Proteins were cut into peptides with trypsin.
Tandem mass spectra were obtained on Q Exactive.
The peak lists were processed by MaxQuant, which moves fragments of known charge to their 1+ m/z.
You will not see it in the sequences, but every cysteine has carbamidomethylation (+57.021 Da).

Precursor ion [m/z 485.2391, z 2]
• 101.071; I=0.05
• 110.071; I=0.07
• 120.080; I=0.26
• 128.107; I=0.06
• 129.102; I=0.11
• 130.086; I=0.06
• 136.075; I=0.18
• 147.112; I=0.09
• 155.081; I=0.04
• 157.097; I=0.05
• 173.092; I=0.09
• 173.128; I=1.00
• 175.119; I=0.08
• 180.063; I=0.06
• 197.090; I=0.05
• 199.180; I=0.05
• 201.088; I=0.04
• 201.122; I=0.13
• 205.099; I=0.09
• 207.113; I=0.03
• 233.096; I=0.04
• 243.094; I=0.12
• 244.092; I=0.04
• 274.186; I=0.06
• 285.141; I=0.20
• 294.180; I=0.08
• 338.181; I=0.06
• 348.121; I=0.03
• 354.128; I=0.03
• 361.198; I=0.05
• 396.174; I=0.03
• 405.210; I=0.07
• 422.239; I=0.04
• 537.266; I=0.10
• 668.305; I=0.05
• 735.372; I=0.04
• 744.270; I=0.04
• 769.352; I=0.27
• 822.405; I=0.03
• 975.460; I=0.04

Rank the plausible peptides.
SITMDQFK
Confidence in the match: confident

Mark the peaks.
y1 147.112
y2 294.180
y3 422.239
y4 537.266
y5 668.305
y6 769.352
b2 201.122
y1-H2O 129.102
y1-NH3 130.086
y3-NH3 405.210
a2 173.128
TM-CO internal 205.099
TM internal 233.096
DQ internal 244.092
TMD internal 348.121
immonium Q 101.071
immonium F 120.080